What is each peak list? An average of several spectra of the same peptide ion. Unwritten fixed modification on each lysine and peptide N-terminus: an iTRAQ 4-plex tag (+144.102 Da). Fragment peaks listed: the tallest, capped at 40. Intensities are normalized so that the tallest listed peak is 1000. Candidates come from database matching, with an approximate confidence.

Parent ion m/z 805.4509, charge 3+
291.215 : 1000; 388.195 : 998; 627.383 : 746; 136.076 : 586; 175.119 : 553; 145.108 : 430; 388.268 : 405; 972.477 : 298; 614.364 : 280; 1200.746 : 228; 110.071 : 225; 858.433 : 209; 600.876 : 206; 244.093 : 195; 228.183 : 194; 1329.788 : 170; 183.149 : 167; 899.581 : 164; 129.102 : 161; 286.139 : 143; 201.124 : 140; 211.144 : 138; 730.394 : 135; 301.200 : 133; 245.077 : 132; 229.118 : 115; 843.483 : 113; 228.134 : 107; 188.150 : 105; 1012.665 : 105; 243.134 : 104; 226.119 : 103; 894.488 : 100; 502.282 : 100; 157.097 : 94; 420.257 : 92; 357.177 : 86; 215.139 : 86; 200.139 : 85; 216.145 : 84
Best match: AGDLLDENLESTLKPLLER
Est. probability: 99%
Calculated mass: 2413.3308 Da | Bond coverage: 12 of 18 | Residues the ladder does not order: G2-D3, S11-T12, P15-E18
Labelled peaks: y1 at 175.119, y5 at 627.383, y6 at 899.581, y7 at 1012.665, y9 at 1200.746, y9²⁺ at 600.876, y10 at 1329.788, y13²⁺ at 843.483, b1 at 216.145, b3 at 388.195, b5 at 614.364, b7 at 858.433, b8 at 972.477, b14²⁺ at 894.488, a1 at 188.150, internal PL-CO at 183.149, internal NL-CO at 200.139, internal DL-CO at 201.124, internal PL at 211.144, internal TL at 215.139, internal NL at 228.134, internal DL at 229.118, internal LE at 243.134, internal EN at 244.093, internal DE at 245.077, internal GDL at 286.139, internal ENL at 357.177, tag ion at 145.108

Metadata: Sample species: Plasmodium falciparum. The fragmentation method was HCD.